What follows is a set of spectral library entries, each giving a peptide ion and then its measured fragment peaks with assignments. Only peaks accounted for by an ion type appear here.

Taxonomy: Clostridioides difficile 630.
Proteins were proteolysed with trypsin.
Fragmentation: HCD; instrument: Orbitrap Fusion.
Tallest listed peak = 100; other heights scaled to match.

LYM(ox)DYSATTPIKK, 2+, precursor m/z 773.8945
mass:147.112 relInt:34 id:y1
mass:249.159 relInt:89 id:a2
mass:275.207 relInt:30 id:y2
mass:277.155 relInt:34 id:b2
mass:426.135 relInt:46 id:YM(ox)D internal
mass:485.344 relInt:100 id:y4
mass:539.215 relInt:17 id:b4
mass:845.506 relInt:82 id:y8
mass:1008.572 relInt:38 id:y9
mass:1123.608 relInt:44 id:y10
mass:1206.630 relInt:34 id:y11-CH4SO
Match probability: 0.99

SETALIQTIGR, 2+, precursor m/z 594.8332
mass:145.097 relInt:4 id:TA-CO internal
mass:173.092 relInt:7 id:TA internal
mass:175.119 relInt:6 id:y1
mass:187.145 relInt:4 id:TI-CO internal
mass:189.087 relInt:24 id:a2
mass:199.181 relInt:100 id:LI-CO internal
mass:215.139 relInt:9 id:TI internal
mass:217.082 relInt:30 id:b2
mass:227.175 relInt:25 id:LI internal
mass:232.141 relInt:9 id:y2
mass:268.167 relInt:3 id:TAL-H2O internal
mass:286.176 relInt:7 id:TAL internal
mass:300.119 relInt:22 id:b3-H2O
mass:318.130 relInt:10 id:b3
mass:345.225 relInt:5 id:y3
mass:371.155 relInt:19 id:b4-H2O
mass:389.169 relInt:8 id:b4
mass:446.272 relInt:19 id:y4
mass:484.243 relInt:6 id:b5-H2O
mass:502.255 relInt:4 id:b5
mass:556.323 relInt:5 id:y5-H2O
mass:574.332 relInt:37 id:y5
mass:687.418 relInt:61 id:y6
mass:800.500 relInt:43 id:y7
mass:871.538 relInt:28 id:y8
Match probability: 0.99